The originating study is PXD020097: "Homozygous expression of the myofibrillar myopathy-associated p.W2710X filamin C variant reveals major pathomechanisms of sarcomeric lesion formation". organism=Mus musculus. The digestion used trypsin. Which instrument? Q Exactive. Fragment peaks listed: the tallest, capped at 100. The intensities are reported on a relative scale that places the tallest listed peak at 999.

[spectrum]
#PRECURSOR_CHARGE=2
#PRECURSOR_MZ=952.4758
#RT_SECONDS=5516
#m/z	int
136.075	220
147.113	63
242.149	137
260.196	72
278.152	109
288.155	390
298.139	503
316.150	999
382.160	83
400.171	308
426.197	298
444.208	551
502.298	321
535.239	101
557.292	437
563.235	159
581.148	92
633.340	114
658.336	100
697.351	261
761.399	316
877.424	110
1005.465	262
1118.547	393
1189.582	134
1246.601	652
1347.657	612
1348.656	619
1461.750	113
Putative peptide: [+27.9949]-SSIQITGALEDQMNQLK 0.85; or other 0.15
Modified residues: formylation on the N-terminus | Monoisotopic mass: 1902.9357 Da | Explained intensity: 85% | Backbone bonds with an ion: 12 of 16 | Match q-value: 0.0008 | Species: Mus musculus | Residues the ladder does not order: S1-I3, E10-D11, N14-Q15
Fragment ions: 147.113: y1 | 242.149: internal IQ | 260.196: y2 | 288.155: a3 | 298.139: b3-H2O | 316.150: b3 | 426.197: b4-H2O | 444.208: b4 | 502.298: y4 | 557.292: b5 | 633.340: y5 | 658.336: b6 | 697.351: b7-H2O | 761.399: y6 | 1005.465: y8 | 1118.547: y9 | 1189.582: y10 | 1246.601: y11 | 1347.657: y12 | 1348.656: y12 M+1